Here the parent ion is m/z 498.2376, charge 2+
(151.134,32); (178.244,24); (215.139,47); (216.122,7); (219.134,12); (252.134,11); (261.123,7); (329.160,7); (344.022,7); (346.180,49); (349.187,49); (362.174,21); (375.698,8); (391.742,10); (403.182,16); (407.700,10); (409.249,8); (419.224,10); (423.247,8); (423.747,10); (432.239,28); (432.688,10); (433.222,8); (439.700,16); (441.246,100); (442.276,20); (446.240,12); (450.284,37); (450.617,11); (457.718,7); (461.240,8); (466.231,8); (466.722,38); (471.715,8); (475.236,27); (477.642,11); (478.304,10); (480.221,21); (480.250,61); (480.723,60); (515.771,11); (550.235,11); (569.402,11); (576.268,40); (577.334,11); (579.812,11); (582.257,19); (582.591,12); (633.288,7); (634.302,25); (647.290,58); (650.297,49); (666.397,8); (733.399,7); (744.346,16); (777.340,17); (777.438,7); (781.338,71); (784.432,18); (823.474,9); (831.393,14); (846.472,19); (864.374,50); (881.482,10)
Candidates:
1. GPPPPGMM[Oxidation]PV: favoured
2. GPPPPGM[Oxidation]MPV: outside chance
Protein match: U1 small nuclear ribonucleoprotein C (SNRPC, P09234) | Protein's organism: Homo sapiens
Ion assignments (top candidate): {"y2": 215.139, "b3": 252.134, "b4": 349.187, "y3": 362.174, "b5": 446.240, "y5": 550.235, "b7": 634.302, "y6": 647.290, "y7": 744.346, "b8": 781.338}

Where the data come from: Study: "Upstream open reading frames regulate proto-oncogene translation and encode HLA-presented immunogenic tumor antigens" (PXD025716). In terms of species, the sample is from Homo sapiens. Digestion enzyme: none used. Spectra were acquired by CID fragmentation.